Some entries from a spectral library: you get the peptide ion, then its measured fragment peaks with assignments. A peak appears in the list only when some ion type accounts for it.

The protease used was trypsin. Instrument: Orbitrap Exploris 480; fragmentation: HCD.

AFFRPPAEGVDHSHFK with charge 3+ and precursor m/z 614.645
	[102.055, 9] imm(E)
	[110.072, 14] imm(H)
	[120.081, 100] imm(F)
	[129.103, 33] y(1)-H2O
	[130.086, 12] y(1)-NH3
	[147.114, 24] y(1)
	[191.119, 30] a(2)
	[219.113, 11] b(2)
	[294.182, 8] y(2)
	[478.246, 8] b(9)-H2O²⁺
	[518.269, 7] y(4)
	[522.275, 9] b(4)
	[608.631, 6] precursor-H2O³⁺
	[655.329, 9] y(5)
	[660.817, 7] y(12)²⁺
	[706.331, 6] b(13)²⁺
	[738.870, 6] y(13)²⁺
	[803.388, 7] y(14)-H2O²⁺
	[812.410, 32] y(14)²⁺
	[851.408, 10] y(7)-H2O
	[885.925, 8] y(15)²⁺
	[916.476, 7] b(8)
	[926.434, 6] y(8)
	[973.479, 11] b(9)
	[1187.570, 6] b(11)
Posterior probability: 99%